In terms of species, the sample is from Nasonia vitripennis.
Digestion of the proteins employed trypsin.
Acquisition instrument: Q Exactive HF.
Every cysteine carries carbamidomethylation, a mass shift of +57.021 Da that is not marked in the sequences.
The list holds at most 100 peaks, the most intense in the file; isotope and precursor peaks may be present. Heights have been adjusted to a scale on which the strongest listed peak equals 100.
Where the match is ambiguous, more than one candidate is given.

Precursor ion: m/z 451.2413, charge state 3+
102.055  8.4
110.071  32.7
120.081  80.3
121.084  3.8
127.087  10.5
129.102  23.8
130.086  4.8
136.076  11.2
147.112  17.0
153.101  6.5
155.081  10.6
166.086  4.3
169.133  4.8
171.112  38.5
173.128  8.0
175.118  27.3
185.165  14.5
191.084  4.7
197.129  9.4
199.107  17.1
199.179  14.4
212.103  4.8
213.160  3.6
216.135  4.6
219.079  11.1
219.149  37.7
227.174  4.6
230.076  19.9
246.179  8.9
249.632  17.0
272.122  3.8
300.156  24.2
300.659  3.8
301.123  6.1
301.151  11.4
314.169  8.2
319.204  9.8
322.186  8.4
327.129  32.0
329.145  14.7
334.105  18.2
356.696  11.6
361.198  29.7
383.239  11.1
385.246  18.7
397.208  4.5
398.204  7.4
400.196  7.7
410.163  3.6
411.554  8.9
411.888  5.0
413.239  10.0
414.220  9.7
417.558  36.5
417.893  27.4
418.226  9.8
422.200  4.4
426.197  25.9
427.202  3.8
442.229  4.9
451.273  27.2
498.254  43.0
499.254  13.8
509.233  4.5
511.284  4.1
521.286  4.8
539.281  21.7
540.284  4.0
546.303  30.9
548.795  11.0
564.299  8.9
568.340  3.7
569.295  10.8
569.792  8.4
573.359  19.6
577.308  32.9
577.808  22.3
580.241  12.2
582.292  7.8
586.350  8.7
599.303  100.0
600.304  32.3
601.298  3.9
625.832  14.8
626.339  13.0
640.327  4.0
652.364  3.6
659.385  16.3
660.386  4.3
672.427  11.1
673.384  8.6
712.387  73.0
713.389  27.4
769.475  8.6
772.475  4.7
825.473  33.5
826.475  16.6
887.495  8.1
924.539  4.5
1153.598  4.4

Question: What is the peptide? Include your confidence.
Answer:
- TPGGDVLLTHWR (confidence 0.99)

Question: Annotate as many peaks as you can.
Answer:
  599.303 y4
  712.387 y5
  498.254 y3
  171.112 a2
  417.558 y11+++
  825.473 y6
  577.308 y10++
  110.071 immonium H
  600.304 y4 13C
  327.129 int(PGGD)
  361.198 y2
  713.389 y5 13C
  417.893 y11+++ 13C
  175.118 y1
  426.197 int(PGGDV)
  300.156 y4++
  577.808 y10++ 13C
  539.281 int(PGGDVL)
  230.076 int(GGD)
  199.107 b2
  249.632 y3++
  826.475 y6 13C
  625.832 y11++
  329.145 int(GGDV)
  185.165 int(VL-CO)
  199.179 int(LL-CO)
  499.254 y3 13C
  626.339 y11++ 13C
  356.696 y5++
  548.795 y9++
  155.081 int(PG)
  127.087 int(PG-CO)
  413.239 y6++
  418.226 y11+++ 13C2
  212.103 int(PGG)
  227.174 int(LL)
  509.233 b6-H2O
  924.539 y7
  1153.598 y10
  511.284 y8-H2O++
  540.284 int(PGGDVL) 13C
  640.327 b7
  272.122 int(GDV)
  300.659 y4++ 13C
  427.202 int(PGGDV) 13C
  410.163 b5-H2O
  213.160 int(VL)
Likely also present: FVM(ox)ADILYHVK (3+, m/z 451.24): y1 147.112, y2 246.179, y3 383.239, y4 546.303, b5 580.241, y5 659.385, y7 887.495